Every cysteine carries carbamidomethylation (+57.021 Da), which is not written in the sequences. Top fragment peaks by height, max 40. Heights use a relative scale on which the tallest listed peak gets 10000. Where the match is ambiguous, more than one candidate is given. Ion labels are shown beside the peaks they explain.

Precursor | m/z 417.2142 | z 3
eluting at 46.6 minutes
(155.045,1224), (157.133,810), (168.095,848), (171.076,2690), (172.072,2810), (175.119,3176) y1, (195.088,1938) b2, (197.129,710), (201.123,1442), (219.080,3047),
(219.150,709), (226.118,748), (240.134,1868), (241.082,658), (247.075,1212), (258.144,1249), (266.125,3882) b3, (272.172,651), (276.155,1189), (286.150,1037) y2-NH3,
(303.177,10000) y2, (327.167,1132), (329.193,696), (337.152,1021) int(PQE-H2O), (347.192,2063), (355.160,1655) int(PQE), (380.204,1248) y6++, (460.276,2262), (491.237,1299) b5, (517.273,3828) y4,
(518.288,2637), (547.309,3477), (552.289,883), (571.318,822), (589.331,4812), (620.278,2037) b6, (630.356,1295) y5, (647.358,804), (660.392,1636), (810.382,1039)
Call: GHAPQELVDQR (99%)
Modifications: none; Formula: C52H84N18O18; Monoisotopic mass: 1248.6211 Da; Mass error: -0.3 ppm; Share of listed intensity explained: 42%; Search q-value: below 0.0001; From protein: Multidrug resistance protein MdtA-like barrel-sandwich hybrid domain-containing protein (SPO0111, Q5LWQ4); Position in protein: 159-169; Neutral mass: 1248.621 Da

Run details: The study's record names Alteromonas macleodii and Ruegeria pomeroyi DSS-3. Experimental condition: strain: DSS-3; material: cells; medium: acetate. Enzymatic digestion was performed using trypsin. Data acquired on Orbitrap Fusion.